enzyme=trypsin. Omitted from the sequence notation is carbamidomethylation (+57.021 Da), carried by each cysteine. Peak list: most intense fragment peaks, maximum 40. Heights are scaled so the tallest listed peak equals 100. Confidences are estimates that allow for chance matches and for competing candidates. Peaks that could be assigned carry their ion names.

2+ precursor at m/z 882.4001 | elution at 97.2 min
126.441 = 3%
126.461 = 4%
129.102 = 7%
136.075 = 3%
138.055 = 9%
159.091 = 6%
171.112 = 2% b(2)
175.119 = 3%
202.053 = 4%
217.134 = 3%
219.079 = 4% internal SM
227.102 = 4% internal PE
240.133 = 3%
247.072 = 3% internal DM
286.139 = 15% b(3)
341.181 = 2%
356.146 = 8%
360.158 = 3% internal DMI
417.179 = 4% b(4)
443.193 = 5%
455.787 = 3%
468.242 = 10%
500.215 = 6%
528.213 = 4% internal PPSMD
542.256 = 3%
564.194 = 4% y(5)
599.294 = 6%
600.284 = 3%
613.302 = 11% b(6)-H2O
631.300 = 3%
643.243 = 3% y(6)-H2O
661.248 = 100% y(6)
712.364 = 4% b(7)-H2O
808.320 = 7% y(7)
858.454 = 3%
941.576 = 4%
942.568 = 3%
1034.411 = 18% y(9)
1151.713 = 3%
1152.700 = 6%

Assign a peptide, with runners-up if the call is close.
AVDMITVPEFPPSMDD [99%]

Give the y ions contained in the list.
y5, y6, y7 and y9.

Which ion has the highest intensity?
m/z 661.248 is assigned as y(6), that is, the last 6 residues (PPSMDD), charge 1+.